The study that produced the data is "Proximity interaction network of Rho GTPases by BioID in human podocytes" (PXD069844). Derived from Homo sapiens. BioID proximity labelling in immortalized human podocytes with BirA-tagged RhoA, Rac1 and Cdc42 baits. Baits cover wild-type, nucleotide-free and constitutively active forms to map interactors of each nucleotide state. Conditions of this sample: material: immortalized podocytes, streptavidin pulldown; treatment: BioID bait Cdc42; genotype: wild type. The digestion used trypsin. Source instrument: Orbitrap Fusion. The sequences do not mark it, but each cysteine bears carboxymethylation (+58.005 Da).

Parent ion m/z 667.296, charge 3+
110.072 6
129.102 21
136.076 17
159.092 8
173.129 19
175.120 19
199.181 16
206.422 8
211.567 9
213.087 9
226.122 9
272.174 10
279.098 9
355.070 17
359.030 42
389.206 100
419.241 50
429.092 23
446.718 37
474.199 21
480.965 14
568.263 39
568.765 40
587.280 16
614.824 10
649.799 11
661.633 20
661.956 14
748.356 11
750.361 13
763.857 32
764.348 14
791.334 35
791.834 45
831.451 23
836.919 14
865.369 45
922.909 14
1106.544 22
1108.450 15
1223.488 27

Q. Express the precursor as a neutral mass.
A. From (m/z − 1.00728) × 3 we get 1998.866 Da.

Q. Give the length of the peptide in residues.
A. Number of residues: 16.

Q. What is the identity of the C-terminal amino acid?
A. Arginine, i.e. R.

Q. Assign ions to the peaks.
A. {"y1 +R": 175.120, "y2 +P": 272.174, "y3 +F": 419.241, "y6^2 +SRD": 389.206, "y7^2 +D": 446.718, "y9^2 +QD": 568.263, "y12^2 +LYD": 763.857, "b4": 474.199, "b5 +L": 587.280, "b7 +YD": 865.369, "b9 +QD": 1108.450, "b10 +D": 1223.488, "b13^2 +SRD": 791.334, "p-17^3": 661.633, "internal YD": 279.098, "imm(Y)": 136.076, "y9^2 isotope": 568.765, "b13^2 isotope": 791.834}

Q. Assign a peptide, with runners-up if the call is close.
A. SRDDLYDQDDSRDFPR
Estimated confidence: near certain, 99%